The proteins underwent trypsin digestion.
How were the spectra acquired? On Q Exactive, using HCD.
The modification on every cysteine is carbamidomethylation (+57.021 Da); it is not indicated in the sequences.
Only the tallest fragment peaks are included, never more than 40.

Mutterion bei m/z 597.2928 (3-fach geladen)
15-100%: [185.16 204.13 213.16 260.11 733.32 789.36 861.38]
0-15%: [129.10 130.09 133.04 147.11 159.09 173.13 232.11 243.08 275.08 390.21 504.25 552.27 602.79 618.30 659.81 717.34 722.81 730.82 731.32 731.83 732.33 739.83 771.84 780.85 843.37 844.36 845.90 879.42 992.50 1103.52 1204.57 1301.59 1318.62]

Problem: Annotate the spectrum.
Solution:
- 129.10: y1-H2O+
- 130.09: y1-NH3+
- 133.04: immonium C(cam)
- 147.11: y1+
- 159.09: immonium W
- 185.16: a2+
- 204.13: y2+
- 213.16: b2+
- 232.11: internal VC-CO
- 260.11: internal VC
- 275.08: internal CN
- 390.21: y3+
- 504.25: y4+
- 552.27: y8++
- 602.79: y9++
- 618.30: y5+
- 659.81: y10++
- 730.82: y11-H2O++
- 731.32: y11-NH3++
- 733.32: y6+
- 739.83: y11++
- 780.85: y12-NH3++
- 789.36: y12++
- 843.37: y7-H2O+
- 844.36: y7-NH3+
- 845.90: y13++
- 861.38: y7+
- 1103.52: y8+
- 1204.57: y9+
- 1301.59: y10-NH3+
- 1318.62: y10+

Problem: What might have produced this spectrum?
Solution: {"VIVCNTK(+114.04)QDNNWGK": 0.99}

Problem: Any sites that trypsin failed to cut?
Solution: Zero.

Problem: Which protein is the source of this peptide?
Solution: Galectin-3 (Lgals3, P16110), residues 184 to 197.